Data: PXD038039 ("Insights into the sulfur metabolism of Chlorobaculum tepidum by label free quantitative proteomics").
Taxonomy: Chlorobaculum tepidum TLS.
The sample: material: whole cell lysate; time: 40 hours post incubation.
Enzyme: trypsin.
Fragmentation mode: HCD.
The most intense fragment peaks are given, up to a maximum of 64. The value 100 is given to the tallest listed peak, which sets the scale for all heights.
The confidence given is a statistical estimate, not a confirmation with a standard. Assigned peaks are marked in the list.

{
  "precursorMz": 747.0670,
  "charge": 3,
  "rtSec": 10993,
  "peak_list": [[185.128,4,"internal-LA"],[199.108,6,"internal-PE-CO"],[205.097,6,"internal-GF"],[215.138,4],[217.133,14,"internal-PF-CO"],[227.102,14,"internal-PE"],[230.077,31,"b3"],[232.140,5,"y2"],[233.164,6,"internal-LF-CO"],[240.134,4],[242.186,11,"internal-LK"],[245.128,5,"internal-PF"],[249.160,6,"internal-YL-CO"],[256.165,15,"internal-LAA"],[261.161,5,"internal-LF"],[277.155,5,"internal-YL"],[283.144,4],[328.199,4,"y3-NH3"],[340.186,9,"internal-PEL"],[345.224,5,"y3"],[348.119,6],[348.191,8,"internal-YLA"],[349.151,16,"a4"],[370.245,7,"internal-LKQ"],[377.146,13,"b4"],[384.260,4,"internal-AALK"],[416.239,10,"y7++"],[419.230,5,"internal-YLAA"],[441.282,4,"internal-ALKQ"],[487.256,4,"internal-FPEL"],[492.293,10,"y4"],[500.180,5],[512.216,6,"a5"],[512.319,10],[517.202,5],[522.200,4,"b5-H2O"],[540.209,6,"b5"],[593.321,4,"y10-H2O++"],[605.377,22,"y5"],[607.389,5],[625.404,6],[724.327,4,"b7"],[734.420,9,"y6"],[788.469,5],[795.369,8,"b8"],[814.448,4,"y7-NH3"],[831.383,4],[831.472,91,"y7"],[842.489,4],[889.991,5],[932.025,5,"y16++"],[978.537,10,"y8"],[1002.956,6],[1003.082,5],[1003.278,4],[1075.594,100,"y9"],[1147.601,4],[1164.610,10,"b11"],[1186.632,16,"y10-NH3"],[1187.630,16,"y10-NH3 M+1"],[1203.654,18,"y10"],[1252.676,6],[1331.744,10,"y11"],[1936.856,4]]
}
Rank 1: DGGFYLAALKQPFPELFLGR
Confidence: 99%
Modifications: none | Cleavages seen: 15 of 19 | Protein's organism: Chlorobaculum tepidum | Measured neutral mass: 2238.179 Da | Order not shown by the fragments: D1-G3, L6-A7, G19-R20